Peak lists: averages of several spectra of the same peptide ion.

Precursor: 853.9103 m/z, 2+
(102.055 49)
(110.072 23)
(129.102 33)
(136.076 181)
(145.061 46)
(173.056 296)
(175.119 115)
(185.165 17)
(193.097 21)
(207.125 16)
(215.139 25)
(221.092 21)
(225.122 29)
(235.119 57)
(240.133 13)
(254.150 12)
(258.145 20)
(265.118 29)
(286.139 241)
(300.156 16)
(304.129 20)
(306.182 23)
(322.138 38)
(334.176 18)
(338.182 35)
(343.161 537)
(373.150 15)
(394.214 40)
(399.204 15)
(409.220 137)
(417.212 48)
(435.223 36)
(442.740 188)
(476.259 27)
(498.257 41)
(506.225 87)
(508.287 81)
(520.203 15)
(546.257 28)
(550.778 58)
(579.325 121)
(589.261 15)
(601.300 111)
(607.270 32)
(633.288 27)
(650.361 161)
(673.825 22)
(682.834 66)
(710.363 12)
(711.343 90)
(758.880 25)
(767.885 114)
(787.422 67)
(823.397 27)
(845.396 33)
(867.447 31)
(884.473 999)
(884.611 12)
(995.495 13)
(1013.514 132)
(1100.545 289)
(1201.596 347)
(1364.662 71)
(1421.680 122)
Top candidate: (carb)-ELGYTSEPHAAVAYR, probability 99%
PTMs: carbamylation on the N-terminus
Elemental formula: C75H111N21O25
Protein match: Threonine synthase (thrC, P00934)
Order not shown by the fragments: none
Peak identities:
(102.055 49) "E immonium"
(110.072 23) "H immonium"
(129.102 33) "?"
(136.076 181) "Y immonium"
(145.061 46) "a1"
(173.056 296) "b1"
(175.119 115) "y1"
(185.165 17) "?"
(193.097 21) "internal GY-28"
(207.125 16) "internal PH-28"
(215.139 25) "?"
(221.092 21) "internal GY"
(225.122 29) "?"
(235.119 57) "internal PH"
(240.133 13) "?"
(254.150 12) "?"
(258.145 20) "a2"
(265.118 29) "internal YT"
(286.139 241) "b2"
(300.156 16) "?"
(304.129 20) "internal GYT-18"
(306.182 23) "?"
(322.138 38) "internal GYT"
(334.176 18) "internal LGY"
(338.182 35) "y2"
(343.161 537) "b3"
(373.150 15) "?"
(394.214 40) "y7^2"
(399.204 15) "?"
(409.220 137) "y3"
(417.212 48) "?"
(435.223 36) "internal LGYT"
(442.740 188) "y8^2"
(476.259 27) "internal PHAAV"
(498.257 41) "y9-18^2"
(506.225 87) "b4"
(508.287 81) "y4"
(520.203 15) "?"
(546.257 28) "?"
(550.778 58) "y10^2"
(579.325 121) "y5"
(589.261 15) "b5-18"
(601.300 111) "y11^2"
(607.270 32) "b5"
(633.288 27) "?"
(650.361 161) "y6"
(673.825 22) "y12-18^2"
(682.834 66) "y12^2"
(710.363 12) "?"
(711.343 90) "y13^2"
(758.880 25) "y14-18^2"
(767.885 114) "y14^2"
(787.422 67) "y7"
(823.397 27) "?"
(845.396 33) "parent-17^2"
(867.447 31) "y8-17"
(884.473 999) "y8"
(884.611 12) "?"
(995.495 13) "?"
(1013.514 132) "y9"
(1100.545 289) "y10"
(1201.596 347) "y11"
(1364.662 71) "y12"
(1421.680 122) "y13"

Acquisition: The biological source of the sample is Escherichia coli. Method used for fragmentation: HCD.